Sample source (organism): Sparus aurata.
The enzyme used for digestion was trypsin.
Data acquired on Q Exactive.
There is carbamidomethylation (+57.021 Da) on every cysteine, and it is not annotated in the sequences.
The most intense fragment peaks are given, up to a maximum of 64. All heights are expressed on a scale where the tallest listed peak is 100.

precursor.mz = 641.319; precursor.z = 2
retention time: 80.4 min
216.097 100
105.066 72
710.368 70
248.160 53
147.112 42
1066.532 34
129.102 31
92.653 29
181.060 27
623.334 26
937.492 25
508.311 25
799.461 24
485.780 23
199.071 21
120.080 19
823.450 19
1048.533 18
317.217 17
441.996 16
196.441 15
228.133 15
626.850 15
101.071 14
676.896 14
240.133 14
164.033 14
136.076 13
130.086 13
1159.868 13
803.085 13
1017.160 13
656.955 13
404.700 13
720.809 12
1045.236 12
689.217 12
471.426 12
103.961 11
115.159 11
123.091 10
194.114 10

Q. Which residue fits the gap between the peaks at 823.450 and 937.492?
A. The gap comes to 114.042. The residue that fits is asparagine (N), residue mass 114.043.

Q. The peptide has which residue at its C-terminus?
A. K = lysine.

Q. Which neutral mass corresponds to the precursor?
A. With 1.00728 as the proton mass, (m/z − 1.00728) × 2 = 1280.623 Da.

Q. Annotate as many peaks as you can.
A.
147.112,y1
248.160,y2
508.311,y4
623.334,y5
710.368,y6
823.450,y7
937.492,y8
1066.532,y9
216.097,b2
129.102,y1-H2O
130.086,y1-NH3
1048.533,y9-H2O
199.071,b2-NH3
228.133,int(NI)
101.071,immonium Q
120.080,immonium F

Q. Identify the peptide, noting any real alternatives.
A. SQENISDFLTK [99%]

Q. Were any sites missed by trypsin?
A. Count: 0.